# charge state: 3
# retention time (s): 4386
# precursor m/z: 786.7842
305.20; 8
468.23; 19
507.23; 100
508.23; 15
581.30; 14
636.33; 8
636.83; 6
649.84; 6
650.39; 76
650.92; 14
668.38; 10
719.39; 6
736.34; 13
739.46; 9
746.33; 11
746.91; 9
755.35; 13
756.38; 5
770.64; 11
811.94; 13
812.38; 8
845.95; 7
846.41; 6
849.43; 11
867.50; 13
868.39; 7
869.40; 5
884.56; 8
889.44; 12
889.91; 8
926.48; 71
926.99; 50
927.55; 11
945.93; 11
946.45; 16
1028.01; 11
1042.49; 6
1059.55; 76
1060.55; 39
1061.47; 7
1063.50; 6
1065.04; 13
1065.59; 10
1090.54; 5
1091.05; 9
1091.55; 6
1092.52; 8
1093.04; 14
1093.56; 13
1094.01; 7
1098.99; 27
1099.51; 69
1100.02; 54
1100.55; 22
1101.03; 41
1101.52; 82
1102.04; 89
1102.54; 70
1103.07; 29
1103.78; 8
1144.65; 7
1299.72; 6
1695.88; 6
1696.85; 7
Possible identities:
1) (+304.21)-YLSAQK(+304.21)PLLNDGQFR (firm)
Backbone bonds with an ion: 10 of 14; Stretches of unproven order: P7-L8, N10-D11, G12-F14
Peaks accounted for:
  507.23 y4
  736.34 y6
  849.43 y7
  1059.55 y9
  845.95 y12^2+
  889.44 y13^2+
  468.23 b1
  581.30 b2
  668.38 b3
  739.46 b4
  867.50 b5
  1299.72 b6
  755.35 b8^2+
  811.94 b9^2+
  926.48 b11^2+
  1093.04 b14^2+
  305.20 y2-NH3
  719.39 y6-NH3
  1042.49 y9-NH3
  650.39 b6^2+ or b3-H2O
  746.33 y10^2+ or b8-H2O^2+
  945.93 y14^2+ or b12-H2O^2+
  508.23 y4 isotope
  868.39 b5 isotope
  1060.55 y9 isotope

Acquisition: The sample originates from Homo sapiens. Sample conditions: strain: Ramos; material: cells; extract: streptavidin enrichment of probe-labelled proteins (protein-directed ABPP); method: TMT multiplex, MS3, Orbitrap; multiplexed conditions: DMSO or competitors FWG-1A, FWG-1B, FWG-2A, FWG-2B (50 µM, 3 h) followed by alkyne probes FWG-3A, FWG-3B, FWG-4A, FWG-4B (10 µM, 1 h); fraction: 10. Cleaved with trypsin. Precursor fragmentation: CID. Fragment m/z values are accurate only to about 0.5.